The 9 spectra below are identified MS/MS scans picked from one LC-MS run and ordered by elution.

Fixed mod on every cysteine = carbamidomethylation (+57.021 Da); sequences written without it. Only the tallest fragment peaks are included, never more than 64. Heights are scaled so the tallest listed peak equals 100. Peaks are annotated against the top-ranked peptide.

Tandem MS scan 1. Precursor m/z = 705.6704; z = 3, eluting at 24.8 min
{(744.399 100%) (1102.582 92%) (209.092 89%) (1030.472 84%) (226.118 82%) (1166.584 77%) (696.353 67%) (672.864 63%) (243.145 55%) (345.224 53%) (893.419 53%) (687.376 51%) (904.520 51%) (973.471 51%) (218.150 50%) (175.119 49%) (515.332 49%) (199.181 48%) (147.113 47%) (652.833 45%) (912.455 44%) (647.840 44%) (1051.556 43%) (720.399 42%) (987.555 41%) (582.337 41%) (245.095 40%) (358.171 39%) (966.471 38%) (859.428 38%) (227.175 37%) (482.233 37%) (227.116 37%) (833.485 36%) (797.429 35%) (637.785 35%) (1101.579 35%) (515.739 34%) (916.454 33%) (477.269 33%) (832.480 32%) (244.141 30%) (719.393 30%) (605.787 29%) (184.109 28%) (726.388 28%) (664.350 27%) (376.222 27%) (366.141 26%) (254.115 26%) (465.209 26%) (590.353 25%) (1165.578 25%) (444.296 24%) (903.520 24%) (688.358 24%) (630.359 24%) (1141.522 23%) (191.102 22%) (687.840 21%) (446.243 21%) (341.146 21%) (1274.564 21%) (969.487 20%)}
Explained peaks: [(175.119, "y1"), (345.224, "y3"), (444.296, "y4"), (515.332, "y5"), (630.359, "y6"), (687.376, "y7"), (744.399, "y8"), (859.428, "y9"), (916.454, "y10"), (973.471, "y11"), (244.141, "b2"), (582.337, "b6"), (726.388, "b8"), (797.429, "b9"), (912.455, "b10"), (969.487, "b11"), (1141.522, "b13"), (227.116, "b2-NH3"), (226.118, "PAG internal")]
Matches:
* SRPAGISGADGGDGGDGGDAVAVR selected as M+1, 99%
Modifications: none | Formula: C83H136N30O35 | Organism: Frankia alni

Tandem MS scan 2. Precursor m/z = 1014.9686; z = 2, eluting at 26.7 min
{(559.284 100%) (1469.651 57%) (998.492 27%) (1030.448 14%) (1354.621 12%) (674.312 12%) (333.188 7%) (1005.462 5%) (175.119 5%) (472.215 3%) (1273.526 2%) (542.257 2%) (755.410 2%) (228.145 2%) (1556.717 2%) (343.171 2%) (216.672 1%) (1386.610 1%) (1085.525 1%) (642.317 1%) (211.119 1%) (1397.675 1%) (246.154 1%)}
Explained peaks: [(175.119, "y1"), (333.188, "y3"), (559.284, "y5"), (674.312, "y6"), (1030.448, "y10"), (1273.526, "y13"), (1386.610, "y14"), (1556.717, "y16"), (228.145, "b2"), (343.171, "b3"), (472.215, "b4"), (642.317, "b6"), (755.410, "b7"), (998.492, "b10"), (1085.525, "b11"), (1354.621, "b14"), (1469.651, "b15"), (542.257, "y5-NH3"), (211.119, "b2-NH3"), (1005.462, "prec-H2O^2+")]
Matches:
* ARDEAVLGADSGPDDPEASR selected as M+1, 99%
Modifications: none | Formula: C81H130N26O35 | Organism: Frankia alni

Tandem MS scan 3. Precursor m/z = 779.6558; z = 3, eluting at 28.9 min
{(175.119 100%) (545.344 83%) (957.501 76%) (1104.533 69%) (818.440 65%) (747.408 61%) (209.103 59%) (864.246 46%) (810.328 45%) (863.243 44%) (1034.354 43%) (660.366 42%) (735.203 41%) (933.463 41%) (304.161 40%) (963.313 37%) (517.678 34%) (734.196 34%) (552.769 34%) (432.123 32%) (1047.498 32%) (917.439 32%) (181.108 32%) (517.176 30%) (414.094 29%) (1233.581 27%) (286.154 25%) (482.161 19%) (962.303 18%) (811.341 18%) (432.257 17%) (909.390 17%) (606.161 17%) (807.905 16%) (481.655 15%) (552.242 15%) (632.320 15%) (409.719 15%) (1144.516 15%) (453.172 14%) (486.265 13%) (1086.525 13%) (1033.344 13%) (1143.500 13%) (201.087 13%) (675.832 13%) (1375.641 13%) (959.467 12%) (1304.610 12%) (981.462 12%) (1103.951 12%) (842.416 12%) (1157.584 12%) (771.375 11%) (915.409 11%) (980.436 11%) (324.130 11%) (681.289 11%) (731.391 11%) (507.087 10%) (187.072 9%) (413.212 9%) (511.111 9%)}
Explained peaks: [(175.119, "y1"), (304.161, "y2"), (432.257, "y3"), (545.344, "y4"), (660.366, "y5"), (747.408, "y6"), (818.440, "y7"), (409.719, "y7^2+"), (933.463, "y8"), (1047.498, "y9"), (1104.533, "y10"), (552.769, "y10^2+"), (1233.581, "y11"), (1304.610, "y12"), (1375.641, "y13"), (209.103, "b2"), (324.130, "b3"), (453.172, "b4"), (552.242, "b5"), (734.196, "b6"), (863.243, "b7"), (432.123, "b7^2+"), (962.303, "b8"), (481.655, "b8^2+"), (1033.344, "b9"), (517.176, "b9^2+"), (286.154, "y2-H2O"), (1086.525, "y10-H2O"), (181.108, "a2"), (187.072, "AD internal"), (201.087, "AE internal"), (482.161, "b8^2+ isotope"), (517.678, "b9^2+ isotope"), (864.246, "b7 isotope")]
Matches:
* HADEVEEVAAEGNDASDLKER with an iron(III) ion in place of three protons (+52.911 Da); the site is not settled, 90%
Organism: Frankia alni

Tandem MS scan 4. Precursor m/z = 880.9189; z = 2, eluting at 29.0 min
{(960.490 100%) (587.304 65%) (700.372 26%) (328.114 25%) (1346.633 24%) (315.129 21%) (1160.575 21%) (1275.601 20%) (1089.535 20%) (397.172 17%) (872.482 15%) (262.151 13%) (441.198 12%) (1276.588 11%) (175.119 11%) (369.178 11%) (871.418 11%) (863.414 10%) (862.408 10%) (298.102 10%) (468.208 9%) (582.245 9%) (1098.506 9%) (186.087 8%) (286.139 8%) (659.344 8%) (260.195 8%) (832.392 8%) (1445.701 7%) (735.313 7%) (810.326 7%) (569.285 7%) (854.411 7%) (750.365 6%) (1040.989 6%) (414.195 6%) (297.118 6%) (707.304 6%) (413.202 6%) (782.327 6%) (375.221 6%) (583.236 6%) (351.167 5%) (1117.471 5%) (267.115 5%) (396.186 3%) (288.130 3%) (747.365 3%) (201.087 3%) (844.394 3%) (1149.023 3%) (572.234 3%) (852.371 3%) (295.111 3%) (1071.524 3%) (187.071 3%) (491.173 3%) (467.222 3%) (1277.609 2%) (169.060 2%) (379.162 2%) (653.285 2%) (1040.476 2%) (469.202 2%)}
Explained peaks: [(175.119, "y1"), (700.372, "y7"), (960.490, "y9"), (1089.535, "y10"), (1160.575, "y11"), (1275.601, "y12"), (1346.633, "y13"), (1445.701, "y14"), (186.087, "b2"), (315.129, "b3"), (414.195, "b4"), (1071.524, "y10-H2O"), (169.060, "b2-NH3"), (297.118, "b3-H2O"), (298.102, "b3-NH3"), (396.186, "b4-H2O"), (397.172, "b4-NH3"), (467.222, "b5-H2O"), (468.208, "b5-NH3"), (582.245, "b6-H2O"), (583.236, "b6-NH3"), (653.285, "b7-H2O"), (782.327, "b8-H2O"), (871.418, "prec-H2O^2+"), (187.071, "GE internal"), (201.087, "AE internal"), (286.139, "GEV internal")]
Matches:
* QGEVADAEPYPASAAQR selected as M+1, 99%
Modifications: none | Formula: C74H114N22O28 | Organism: Frankia alni

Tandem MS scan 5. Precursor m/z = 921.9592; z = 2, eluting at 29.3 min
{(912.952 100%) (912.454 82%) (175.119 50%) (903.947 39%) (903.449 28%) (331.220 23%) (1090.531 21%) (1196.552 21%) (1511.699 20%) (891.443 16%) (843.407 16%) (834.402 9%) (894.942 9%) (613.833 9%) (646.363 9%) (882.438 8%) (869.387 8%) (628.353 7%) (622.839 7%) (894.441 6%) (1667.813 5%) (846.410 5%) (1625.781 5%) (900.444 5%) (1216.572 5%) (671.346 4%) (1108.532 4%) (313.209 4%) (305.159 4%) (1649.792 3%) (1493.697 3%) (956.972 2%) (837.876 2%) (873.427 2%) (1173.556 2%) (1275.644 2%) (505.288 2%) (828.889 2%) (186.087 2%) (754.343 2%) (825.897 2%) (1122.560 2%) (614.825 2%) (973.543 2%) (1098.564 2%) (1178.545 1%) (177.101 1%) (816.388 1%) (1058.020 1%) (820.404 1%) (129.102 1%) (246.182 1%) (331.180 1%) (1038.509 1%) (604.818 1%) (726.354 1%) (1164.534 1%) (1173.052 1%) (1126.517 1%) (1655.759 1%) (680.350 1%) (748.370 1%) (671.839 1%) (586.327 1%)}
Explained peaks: [(175.119, "y1"), (331.220, "y2"), (646.363, "y5"), (973.543, "y8"), (622.839, "y10^2+"), (680.350, "y11^2+"), (754.343, "b8"), (1196.552, "b12"), (1511.699, "b15"), (1667.813, "b16"), (834.402, "b16^2+"), (313.209, "y2-H2O"), (628.353, "y5-H2O"), (613.833, "y10-H2O^2+"), (671.346, "y11-H2O^2+"), (671.839, "y11-NH3^2+"), (1625.781, "y14-NH3"), (1178.545, "b12-H2O"), (1493.697, "b15-H2O"), (1649.792, "b16-H2O"), (825.897, "b16-NH3^2+"), (726.354, "a8"), (912.454, "prec-H2O^2+"), (912.952, "prec-NH3^2+")]
Matches:
* AGAPGEDRDLVDLSDRR selected as M+1, 90%
Modifications: none | Formula: C74H124N26O29 | Organism: Frankia alni

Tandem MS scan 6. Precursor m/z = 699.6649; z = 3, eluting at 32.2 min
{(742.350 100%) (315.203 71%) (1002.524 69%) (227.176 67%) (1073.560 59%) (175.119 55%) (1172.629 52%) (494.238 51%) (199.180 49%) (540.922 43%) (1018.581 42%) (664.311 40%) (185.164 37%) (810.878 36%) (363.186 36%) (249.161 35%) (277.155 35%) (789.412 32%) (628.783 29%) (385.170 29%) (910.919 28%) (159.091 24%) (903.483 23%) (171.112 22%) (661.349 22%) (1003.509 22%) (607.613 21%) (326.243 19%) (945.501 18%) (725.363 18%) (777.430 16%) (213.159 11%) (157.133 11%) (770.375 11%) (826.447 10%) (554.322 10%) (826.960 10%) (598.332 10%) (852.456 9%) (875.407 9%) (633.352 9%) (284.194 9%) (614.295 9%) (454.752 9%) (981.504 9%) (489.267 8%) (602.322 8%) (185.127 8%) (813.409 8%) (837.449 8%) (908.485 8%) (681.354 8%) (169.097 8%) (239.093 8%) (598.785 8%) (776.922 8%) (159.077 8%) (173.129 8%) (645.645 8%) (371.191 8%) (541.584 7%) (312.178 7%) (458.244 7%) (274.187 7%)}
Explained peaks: [(175.119, "y1"), (725.363, "y6"), (363.186, "y6^2+"), (494.238, "y8^2+"), (628.783, "y11^2+"), (664.311, "y12^2+"), (742.350, "y14^2+"), (810.878, "y15^2+"), (875.407, "y16^2+"), (910.919, "y17^2+"), (607.613, "y17^3+"), (277.155, "b2"), (614.295, "b5"), (770.375, "b7"), (458.244, "y4-NH3"), (249.161, "a2")]
Matches:
* YLAEHGVAPGDFN(deam)SYGSRR, 98%
Modifications: deamidation on N13 | Formula: C92H133N27O30 | Organism: Frankia alni

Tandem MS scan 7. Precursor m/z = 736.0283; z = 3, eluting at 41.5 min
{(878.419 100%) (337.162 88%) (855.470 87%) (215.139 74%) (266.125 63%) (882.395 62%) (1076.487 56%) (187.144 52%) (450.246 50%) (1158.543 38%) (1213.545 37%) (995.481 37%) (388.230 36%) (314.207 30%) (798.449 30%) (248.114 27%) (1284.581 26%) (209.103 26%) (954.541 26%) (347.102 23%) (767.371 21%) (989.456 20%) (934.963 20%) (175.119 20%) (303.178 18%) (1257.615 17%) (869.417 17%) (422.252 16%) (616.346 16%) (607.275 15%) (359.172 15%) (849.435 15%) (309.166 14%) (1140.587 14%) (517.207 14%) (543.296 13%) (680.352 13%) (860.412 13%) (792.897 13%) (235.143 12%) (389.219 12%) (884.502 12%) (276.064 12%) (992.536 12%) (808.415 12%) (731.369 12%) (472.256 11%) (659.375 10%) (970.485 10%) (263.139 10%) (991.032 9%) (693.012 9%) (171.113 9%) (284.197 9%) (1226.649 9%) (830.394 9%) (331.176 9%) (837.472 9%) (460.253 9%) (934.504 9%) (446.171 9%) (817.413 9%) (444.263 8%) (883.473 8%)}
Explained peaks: [(175.119, "y1"), (388.230, "y4"), (616.346, "y6"), (731.369, "y7"), (860.412, "y8"), (989.456, "y9"), (1076.487, "y10"), (1213.545, "y11"), (607.275, "y11^2+"), (1284.581, "y12"), (878.419, "y17^2+"), (934.963, "y18^2+"), (970.485, "y19^2+"), (693.012, "y20^3+"), (266.125, "b3"), (337.162, "b4"), (450.246, "b5"), (331.176, "b8^2+"), (808.415, "b9"), (992.536, "b11"), (869.417, "y17-H2O^2+"), (248.114, "b3-H2O"), (309.166, "a4"), (422.252, "a5"), (209.103, "AH internal"), (359.172, "PGGF internal"), (389.219, "GFLA internal"), (472.256, "PGGFL internal"), (543.296, "PGGFLA internal")]
Matches:
* GAHALPGGFLAHSEEDLDAAAR selected as M+1, 99%
Modifications: none | Formula: C95H145N29O32 | Organism: Frankia alni

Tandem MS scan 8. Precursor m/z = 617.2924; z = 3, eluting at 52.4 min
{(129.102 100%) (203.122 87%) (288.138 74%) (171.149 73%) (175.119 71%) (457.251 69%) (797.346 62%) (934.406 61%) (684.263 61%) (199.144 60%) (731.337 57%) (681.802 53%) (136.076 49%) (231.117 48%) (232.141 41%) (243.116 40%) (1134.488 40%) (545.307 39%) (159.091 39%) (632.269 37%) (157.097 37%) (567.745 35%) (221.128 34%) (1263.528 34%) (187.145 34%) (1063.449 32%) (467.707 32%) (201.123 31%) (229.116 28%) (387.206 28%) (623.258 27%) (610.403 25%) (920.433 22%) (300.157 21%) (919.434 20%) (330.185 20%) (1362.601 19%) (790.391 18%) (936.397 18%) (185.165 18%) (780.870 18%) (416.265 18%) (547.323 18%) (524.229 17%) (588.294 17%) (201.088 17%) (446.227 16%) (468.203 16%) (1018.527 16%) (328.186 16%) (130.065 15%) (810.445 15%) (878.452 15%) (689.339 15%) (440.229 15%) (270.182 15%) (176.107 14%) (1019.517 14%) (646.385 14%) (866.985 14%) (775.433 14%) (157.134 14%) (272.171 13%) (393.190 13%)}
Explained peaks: [(175.119, "y1"), (393.190, "y3"), (524.229, "y4"), (684.263, "y5"), (797.346, "y6"), (934.406, "y7"), (467.707, "y7^2+"), (1063.449, "y8"), (1134.488, "y9"), (567.745, "y9^2+"), (1263.528, "y10"), (632.269, "y10^2+"), (1362.601, "y11"), (681.802, "y11^2+"), (731.337, "y12^2+"), (780.870, "y13^2+"), (157.097, "b2"), (288.138, "b3"), (387.206, "b4"), (623.258, "y10-H2O^2+"), (129.102, "a2"), (171.149, "VV-CO internal"), (199.144, "VV internal"), (201.088, "EA internal"), (201.123, "VE-CO internal"), (203.122, "VM-CO internal"), (229.116, "VE internal"), (231.117, "VM internal"), (300.157, "VEA internal"), (328.186, "VVE internal"), (330.185, "VMV internal")]
Matches:
* GVMVVVEAEHLCMSMR selected as M+2, 99%
Modifications: only the fixed ones | Formula: C76H130N22O23S4 | Organism: Frankia alni

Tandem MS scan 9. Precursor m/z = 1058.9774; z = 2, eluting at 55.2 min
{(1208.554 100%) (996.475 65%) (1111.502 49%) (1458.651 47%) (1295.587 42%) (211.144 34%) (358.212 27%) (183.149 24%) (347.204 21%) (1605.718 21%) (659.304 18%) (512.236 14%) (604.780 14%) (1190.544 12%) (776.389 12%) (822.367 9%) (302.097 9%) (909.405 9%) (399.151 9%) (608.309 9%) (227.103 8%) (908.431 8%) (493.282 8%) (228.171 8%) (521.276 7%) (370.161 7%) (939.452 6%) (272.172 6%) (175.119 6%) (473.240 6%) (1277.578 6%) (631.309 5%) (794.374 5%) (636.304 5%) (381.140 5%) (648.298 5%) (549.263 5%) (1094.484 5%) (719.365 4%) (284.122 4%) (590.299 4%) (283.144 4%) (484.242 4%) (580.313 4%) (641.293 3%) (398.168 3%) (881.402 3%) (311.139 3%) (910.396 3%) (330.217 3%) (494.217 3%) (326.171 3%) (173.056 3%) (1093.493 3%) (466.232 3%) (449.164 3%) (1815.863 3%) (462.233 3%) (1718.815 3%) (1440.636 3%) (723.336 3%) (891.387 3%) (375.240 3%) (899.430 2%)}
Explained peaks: [(175.119, "y1"), (347.204, "y3"), (462.233, "y4"), (549.263, "y5"), (719.365, "y7"), (776.389, "y8"), (939.452, "y9"), (996.475, "y10"), (1111.502, "y11"), (1208.554, "y12"), (604.780, "y12^2+"), (1295.587, "y13"), (648.298, "y13^2+"), (1458.651, "y14"), (1605.718, "y15"), (1718.815, "y16"), (1815.863, "y17"), (908.431, "y17^2+"), (173.056, "b2"), (302.097, "b3"), (399.151, "b4"), (512.236, "b5"), (659.304, "b6"), (822.367, "b7"), (909.405, "b8"), (1093.493, "y11-H2O"), (1094.484, "y11-NH3"), (1190.544, "y12-H2O"), (1277.578, "y13-H2O"), (1440.636, "y14-H2O"), (899.430, "y17-H2O^2+"), (381.140, "b4-H2O"), (641.293, "b6-H2O"), (891.387, "b8-H2O"), (484.242, "a5"), (631.309, "a6"), (794.374, "a7"), (881.402, "a8"), (183.149, "PL-CO internal"), (211.144, "PL internal"), (227.103, "EP internal"), (283.144, "FY-CO internal"), (284.122, "GEP internal"), (311.139, "FY internal"), (358.212, "PLF internal"), (398.168, "FYS internal"), (521.276, "PLFY internal"), (608.309, "PLFYS internal")]
Matches:
* DGEPLFYSPN(deam)GYGGLSDTAR, 99%
Modifications: deamidation on N10 | Formula: C93H133N23O34 | Organism: Frankia alni

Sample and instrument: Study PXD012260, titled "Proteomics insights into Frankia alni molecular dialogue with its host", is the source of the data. Taxonomy: Frankia alni ACN14a. Sample conditions: strain: ACN14a. Enzyme: trypsin. For these measurements the instrument was Q Exactive.